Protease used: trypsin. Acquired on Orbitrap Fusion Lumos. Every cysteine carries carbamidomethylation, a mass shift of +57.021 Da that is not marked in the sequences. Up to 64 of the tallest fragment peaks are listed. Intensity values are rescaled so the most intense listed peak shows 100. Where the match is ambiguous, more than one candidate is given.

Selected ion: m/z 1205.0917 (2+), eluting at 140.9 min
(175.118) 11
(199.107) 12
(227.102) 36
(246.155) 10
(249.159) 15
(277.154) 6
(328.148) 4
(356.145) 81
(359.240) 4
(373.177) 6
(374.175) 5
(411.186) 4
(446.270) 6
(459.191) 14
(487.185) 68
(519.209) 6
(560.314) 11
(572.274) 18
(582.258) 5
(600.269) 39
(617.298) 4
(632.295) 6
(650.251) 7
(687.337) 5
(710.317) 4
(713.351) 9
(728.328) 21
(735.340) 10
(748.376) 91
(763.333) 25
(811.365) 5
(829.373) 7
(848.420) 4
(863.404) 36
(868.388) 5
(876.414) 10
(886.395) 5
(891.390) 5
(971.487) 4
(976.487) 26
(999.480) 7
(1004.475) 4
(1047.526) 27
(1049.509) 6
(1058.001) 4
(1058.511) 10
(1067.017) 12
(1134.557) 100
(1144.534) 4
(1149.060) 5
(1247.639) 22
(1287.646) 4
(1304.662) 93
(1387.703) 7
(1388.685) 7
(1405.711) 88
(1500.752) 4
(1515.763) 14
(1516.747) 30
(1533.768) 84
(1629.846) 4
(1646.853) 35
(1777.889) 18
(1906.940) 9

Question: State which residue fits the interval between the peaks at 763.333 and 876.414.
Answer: The observed gap, 113.081, agrees with the residue mass of leucine or isoleucine (L/I), 113.084.

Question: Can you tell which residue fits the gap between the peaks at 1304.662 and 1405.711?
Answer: The distance between the peaks is 101.049, which fits the residue mass of threonine (T), 101.048.

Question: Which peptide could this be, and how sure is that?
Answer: IYPEEMIQTGISAIDGMNSIAR (confidence 99%)

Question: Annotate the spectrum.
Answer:
175.12,y1
199.11,internal PE-28
227.10,internal PE
246.16,y2
249.16,a2
277.15,b2
356.15,internal PEE
359.24,y3
374.18,internal EMI
446.27,y4
487.19,internal PEEM
519.21,internal YPEE
560.31,y5
600.27,internal PEEMI
632.30,b5
728.33,internal PEEMIQ
735.34,a6
748.38,y7
763.33,b6
848.42,a7
863.40,y8
876.41,b7
976.49,y9
1004.48,b8
1047.53,y10
1058.51,y20-17^2
1067.02,y20^2
1134.56,y11
1144.53,b10-18
1247.64,y12
1287.65,y13-17
1304.66,y13
1387.70,y14-18
1388.69,y14-17
1405.71,y14
1515.76,y15-18
1516.75,y15-17
1533.77,y15
1646.85,y16
1777.89,y17
1906.94,y18

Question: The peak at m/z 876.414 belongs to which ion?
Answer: The peak at m/z 876.414 belongs to b7, i.e. the first 7 residues (IYPEEMI), charge 1+.

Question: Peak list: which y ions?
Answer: y1, y2, y3, y4, y5, y7, y8, y9, y10, y11, y12, y13, y14, y15, y16, y17, y18 and y20.

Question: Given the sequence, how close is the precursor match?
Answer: By calculation the m/z is 1205.0931, which means an error of -1.1 ppm.

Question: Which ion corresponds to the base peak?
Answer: m/z 1134.557 is due to y11, that is, the last 11 residues (SAIDGMNSIAR), charge 1+.